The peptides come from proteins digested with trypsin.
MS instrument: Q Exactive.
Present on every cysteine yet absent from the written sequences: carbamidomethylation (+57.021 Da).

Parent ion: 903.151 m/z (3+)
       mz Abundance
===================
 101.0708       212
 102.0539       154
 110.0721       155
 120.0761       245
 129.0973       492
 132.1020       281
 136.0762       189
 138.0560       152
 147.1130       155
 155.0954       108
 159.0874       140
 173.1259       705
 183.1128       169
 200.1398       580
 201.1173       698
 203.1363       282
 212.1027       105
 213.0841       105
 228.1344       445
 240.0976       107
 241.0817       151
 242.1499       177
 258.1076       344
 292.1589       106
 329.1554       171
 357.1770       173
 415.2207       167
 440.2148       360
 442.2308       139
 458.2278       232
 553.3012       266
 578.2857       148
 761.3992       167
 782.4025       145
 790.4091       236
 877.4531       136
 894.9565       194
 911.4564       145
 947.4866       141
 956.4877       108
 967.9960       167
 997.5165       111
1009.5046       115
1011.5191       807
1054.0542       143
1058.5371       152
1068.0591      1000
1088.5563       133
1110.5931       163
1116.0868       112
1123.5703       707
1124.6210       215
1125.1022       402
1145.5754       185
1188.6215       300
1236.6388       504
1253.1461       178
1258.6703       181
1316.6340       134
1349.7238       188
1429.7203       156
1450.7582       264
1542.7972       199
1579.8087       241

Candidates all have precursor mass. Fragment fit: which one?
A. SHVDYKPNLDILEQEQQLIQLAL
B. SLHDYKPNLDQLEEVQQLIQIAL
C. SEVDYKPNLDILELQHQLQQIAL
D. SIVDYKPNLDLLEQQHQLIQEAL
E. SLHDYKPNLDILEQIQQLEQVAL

SIVDYKPNLDLLEQQHQLIQEAL, labeled D. Matched fragment ions of the b and y series: 3 for A, 3 for B, 3 for C, 12 for D and 3 for E.

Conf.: firm
Ion assignments:
* 132.1020 = y1
* 203.1363 = y2
* 415.2207 = b4
* 578.2857 = b5
* 1145.5754 = b10
* 1258.6703 = b11
* 947.4866 = b16^2
* 1011.5191 = b17^2
* 1068.0591 = b18^2
* 1124.6210 = b19^2
* 1188.6215 = b20^2
* 1253.1461 = b21^2
* 442.2308 = y4-H2O
* 183.1128 = b2-H2O
* 1116.0868 = b19-NH3^2
* 173.1259 = a2
* 440.2148 = int PNLD
* 553.3012 = int PNLDL
* 101.0708 = immonium Q
* 102.0539 = immonium E
* 110.0721 = immonium H
* 136.0762 = immonium Y